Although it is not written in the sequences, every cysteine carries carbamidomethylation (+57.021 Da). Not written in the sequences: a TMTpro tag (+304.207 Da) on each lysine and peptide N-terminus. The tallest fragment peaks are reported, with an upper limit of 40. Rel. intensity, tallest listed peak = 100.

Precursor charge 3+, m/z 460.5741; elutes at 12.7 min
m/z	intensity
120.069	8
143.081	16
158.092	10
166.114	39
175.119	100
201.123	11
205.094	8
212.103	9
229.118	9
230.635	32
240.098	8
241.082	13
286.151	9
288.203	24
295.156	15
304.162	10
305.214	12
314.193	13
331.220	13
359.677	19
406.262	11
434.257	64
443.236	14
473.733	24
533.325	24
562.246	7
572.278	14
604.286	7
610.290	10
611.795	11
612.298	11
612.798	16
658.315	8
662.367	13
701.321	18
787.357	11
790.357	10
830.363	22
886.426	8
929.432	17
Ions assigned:
175.119: y1 +R
331.220: y2 +R
166.114: y2^2+
230.635: y3^2+ +E
295.156: y4^2+ +E
359.677: y5^2+ +E
473.733: y7^2+ +VE
434.257: b1 +E
533.325: b2 +V
662.367: b3 +E
158.092: y1-17
314.193: y2-17
443.236: y3-17
572.278: y4-17
286.151: y4-18^2+
701.321: y5-17
830.363: y6-17
929.432: y7-17
406.262: a1
201.123: VE-28 internal
229.118: VE internal
305.214: whole tag
ID: EVEEEERR (confidence 99%)
PTMs: only the fixed ones
Calculated mass: 1378.7013 Da
Matched intensity: 72%
Backbone bonds with an ion: 7 of 7
Protein match: LIM and calponin homology domains 1 (Limch1, A0A8I5XVC5)
Species: Rattus norvegicus
Observed mass: 1378.700 Da
Stretches of unproven order: none

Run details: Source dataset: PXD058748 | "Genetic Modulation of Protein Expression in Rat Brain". The sample was taken from Rattus norvegicus. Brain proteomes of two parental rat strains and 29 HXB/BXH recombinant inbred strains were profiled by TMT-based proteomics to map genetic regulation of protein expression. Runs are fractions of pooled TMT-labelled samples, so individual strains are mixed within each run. Protease for the digest: trypsin. Acquired on Orbitrap Fusion with HCD.